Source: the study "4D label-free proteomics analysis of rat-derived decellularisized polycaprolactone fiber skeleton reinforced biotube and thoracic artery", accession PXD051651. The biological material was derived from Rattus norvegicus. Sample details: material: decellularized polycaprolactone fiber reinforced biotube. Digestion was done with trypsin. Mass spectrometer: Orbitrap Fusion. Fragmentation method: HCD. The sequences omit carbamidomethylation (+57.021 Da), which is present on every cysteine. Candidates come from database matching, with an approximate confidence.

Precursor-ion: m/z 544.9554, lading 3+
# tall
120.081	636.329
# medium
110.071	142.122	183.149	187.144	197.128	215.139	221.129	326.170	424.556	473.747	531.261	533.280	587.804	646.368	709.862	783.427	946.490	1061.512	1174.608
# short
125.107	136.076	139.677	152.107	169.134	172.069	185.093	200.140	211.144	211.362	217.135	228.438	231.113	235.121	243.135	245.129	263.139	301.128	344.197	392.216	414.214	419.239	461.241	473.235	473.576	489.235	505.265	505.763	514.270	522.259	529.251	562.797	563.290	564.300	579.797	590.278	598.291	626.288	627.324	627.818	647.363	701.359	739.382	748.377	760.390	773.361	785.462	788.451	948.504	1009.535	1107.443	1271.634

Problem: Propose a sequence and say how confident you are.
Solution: LTFPLDYHLNRPF
Confidence: 99%
Also possible: n/a

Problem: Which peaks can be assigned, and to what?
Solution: y2 263.139, y3 419.239, y4 533.280, y5 646.368, y6 783.427, y6^2 392.216, y7 946.490, y7^2 473.747, y8 1061.512, y8^2 531.261, y9 1174.608, y9^2 587.804, y10 1271.634, y10^2 636.329, y10^3 424.556, y11^2 709.862, y11^3 473.576, y12^2 760.390, b2 215.139, y2-H2O 245.129, y8-H2O^2 522.259, y10-H2O^2 627.324, y10-NH3^2 627.818, y11-NH3^2 701.359, b2-H2O 197.128, b3-H2O 344.197, a2 187.144, int PL-CO 183.149, int PL 211.144, int YH 301.128, int PLD 326.170, int YHL 414.214, int PLDY 489.235, int PLDYHL 739.382, imm(H) 110.071, imm(F) 120.081, imm(Y) 136.076